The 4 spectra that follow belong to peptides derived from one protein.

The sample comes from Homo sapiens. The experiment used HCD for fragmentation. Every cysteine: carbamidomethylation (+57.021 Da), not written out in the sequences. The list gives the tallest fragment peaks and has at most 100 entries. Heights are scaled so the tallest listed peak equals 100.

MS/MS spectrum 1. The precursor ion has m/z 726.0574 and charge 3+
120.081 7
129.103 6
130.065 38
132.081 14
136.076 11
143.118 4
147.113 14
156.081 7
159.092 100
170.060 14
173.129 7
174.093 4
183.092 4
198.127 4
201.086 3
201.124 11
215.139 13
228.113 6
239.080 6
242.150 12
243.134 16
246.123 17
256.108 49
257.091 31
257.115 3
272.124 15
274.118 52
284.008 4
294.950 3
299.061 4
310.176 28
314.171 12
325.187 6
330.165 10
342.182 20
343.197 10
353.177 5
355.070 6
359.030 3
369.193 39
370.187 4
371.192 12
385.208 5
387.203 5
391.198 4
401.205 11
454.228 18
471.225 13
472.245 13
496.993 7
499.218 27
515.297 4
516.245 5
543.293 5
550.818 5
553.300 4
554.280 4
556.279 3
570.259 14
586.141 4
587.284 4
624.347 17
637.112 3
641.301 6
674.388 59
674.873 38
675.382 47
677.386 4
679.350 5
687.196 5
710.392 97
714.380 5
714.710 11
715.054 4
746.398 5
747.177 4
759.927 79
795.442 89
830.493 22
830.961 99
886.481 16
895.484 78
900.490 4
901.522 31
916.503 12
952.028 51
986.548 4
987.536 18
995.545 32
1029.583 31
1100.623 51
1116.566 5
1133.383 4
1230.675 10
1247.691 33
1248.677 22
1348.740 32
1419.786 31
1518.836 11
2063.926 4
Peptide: WSIEAAVATFAQARPPGIYK
Match confidence: 99%
Competing matches: -
Interpreted peaks: 120.08 (imm. F); 129.10 (y1-H2O); 136.08 (imm. Y); 147.11 (y1); 159.09 (imm. W); 173.13 (int(SI-CO)); 201.09 (int(EA)); 201.12 (int(SI)); 215.14 (int(IE-CO)); 242.15 (int(AAV)); 243.13 (int(IE)); 246.12 (a2); 256.11 (b2-H2O); 272.12 (int(EAA)); 274.12 (b2); 310.18 (y2); 314.17 (int(IEA)); 330.17 (int(SIE)); 343.20 (int(AVAT)); 369.19 (b3-H2O); 371.19 (int(EAAV)); 385.21 (int(IEAA)); 387.20 (b3); 391.20 (int(ATFA)); 401.21 (int(SIEA)); 515.30 (y9^2); 516.25 (b4); 550.82 (y10^2); 587.28 (b5); 624.35 (y11^2); 674.39 (y6); 674.87 (y12^2); 710.39 (y13^2); 759.93 (y14^2); 795.44 (y15^2); 830.49 (y7); 830.96 (y16^2); 886.48 (y17-H2O^2); 895.48 (y17^2); 901.52 (y8); 952.03 (y18^2); 986.55 (y19-H2O^2); 995.55 (y19^2); 1029.58 (y9); 1100.62 (y10); 1230.68 (y11-NH3); 1247.69 (y11); 1348.74 (y12); 1419.79 (y13); 1518.84 (y14)

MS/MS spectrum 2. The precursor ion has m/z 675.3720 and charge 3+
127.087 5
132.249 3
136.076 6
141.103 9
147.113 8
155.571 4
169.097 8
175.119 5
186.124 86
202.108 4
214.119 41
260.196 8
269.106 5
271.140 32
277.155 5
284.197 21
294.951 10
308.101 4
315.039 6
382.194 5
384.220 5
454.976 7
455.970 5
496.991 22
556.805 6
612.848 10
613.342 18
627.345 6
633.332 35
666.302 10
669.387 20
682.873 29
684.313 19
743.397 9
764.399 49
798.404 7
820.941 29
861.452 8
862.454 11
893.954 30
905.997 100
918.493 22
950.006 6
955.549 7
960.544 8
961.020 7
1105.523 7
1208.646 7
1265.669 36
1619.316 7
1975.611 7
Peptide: NVGLLYVGGYERPFAQIK
Match confidence: 99%
Competing matches: -
Interpreted peaks: 136.08 (imm. Y); 147.11 (y1); 186.12 (a2); 214.12 (b2); 260.20 (y2); 271.14 (b3); 277.16 (int(LY)); 284.20 (int(GLL)); 384.22 (b4); 633.33 (y11^2); 682.87 (y12^2); 764.40 (y13^2); 820.94 (y14^2); 906.00 (y16^2); 955.55 (y17^2); 1208.65 (y10); 1265.67 (y11)

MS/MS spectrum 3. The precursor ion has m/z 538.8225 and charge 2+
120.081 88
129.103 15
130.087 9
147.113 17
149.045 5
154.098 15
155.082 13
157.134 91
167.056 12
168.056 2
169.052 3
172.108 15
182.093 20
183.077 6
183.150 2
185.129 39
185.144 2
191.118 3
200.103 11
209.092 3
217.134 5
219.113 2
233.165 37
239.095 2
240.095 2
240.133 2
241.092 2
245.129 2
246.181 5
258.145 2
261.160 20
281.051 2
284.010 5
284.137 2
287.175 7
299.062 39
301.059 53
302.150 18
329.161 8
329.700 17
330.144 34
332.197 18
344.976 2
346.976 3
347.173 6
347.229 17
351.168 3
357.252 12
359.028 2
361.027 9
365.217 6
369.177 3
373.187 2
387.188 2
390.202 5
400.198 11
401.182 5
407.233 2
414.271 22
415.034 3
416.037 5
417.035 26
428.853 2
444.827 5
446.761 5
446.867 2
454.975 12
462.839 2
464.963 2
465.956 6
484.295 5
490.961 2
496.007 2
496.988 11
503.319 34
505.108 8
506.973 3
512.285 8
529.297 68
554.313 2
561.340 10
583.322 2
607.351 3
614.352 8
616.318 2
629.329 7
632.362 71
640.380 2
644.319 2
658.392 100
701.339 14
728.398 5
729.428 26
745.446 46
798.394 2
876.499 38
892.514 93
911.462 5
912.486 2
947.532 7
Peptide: AIFLEGVTVK
Match confidence: 99%
Competing matches: -
Interpreted peaks: 120.08 (imm. F); 129.10 (y1-H2O); 130.09 (y1-NH3); 147.11 (y1); 157.13 (a2); 185.13 (b2); 240.13 (int(GVT-H2O)); 246.18 (y2); 258.15 (int(GVT)); 332.20 (b3); 347.23 (y3); 387.19 (int(EGVT)); 390.20 (int(FLE)); 446.76 (y8^2); 503.32 (y5); 614.35 (y6-H2O); 632.36 (y6); 745.45 (y7); 892.51 (y8)

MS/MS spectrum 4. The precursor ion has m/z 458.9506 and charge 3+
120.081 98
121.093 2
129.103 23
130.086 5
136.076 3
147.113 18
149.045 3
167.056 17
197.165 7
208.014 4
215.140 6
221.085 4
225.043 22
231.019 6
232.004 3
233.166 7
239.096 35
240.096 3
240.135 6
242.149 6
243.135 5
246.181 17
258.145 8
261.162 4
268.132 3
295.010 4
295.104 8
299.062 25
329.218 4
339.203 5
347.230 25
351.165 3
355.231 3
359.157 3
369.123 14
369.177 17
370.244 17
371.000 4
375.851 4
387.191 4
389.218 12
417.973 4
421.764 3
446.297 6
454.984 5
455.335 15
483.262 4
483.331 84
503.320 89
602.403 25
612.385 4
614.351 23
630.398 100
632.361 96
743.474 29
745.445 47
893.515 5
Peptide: KLGAIFLEGVTVK
Match confidence: 99%
Competing matches: -
Interpreted peaks: 120.08 (imm. F); 129.10 (y1-H2O); 130.09 (y1-NH3); 147.11 (y1); 215.14 (y4-NH3^2); 233.17 (b5-H2O^2); 240.14 (int(GVT-H2O)); 242.15 (int(LGA)); 243.14 (int(LE)); 246.18 (y2); 258.15 (int(GVT)); 261.16 (int(IF)); 329.22 (y3-H2O); 347.23 (y3); 370.24 (b4); 389.22 (int(GAIF)); 446.30 (y4); 455.34 (a5); 483.33 (b5); 503.32 (y5); 602.40 (a6); 612.39 (b6-H2O); 614.35 (y6-H2O); 630.40 (b6); 632.36 (y6); 743.47 (b7); 745.45 (y7)

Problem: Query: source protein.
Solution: mRNA-capping enzyme (RNGTT, O60942).

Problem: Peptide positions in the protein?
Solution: WSIEAAVATFAQARPPGIYK (147-166), KLGAIFLEGVTVK (227-239), AIFLEGVTVK (230-239), NVGLLYVGGYERPFAQIK (485-502).

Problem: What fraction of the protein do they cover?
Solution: The peptides cover 51 of the 597 residues, i.e. 9%.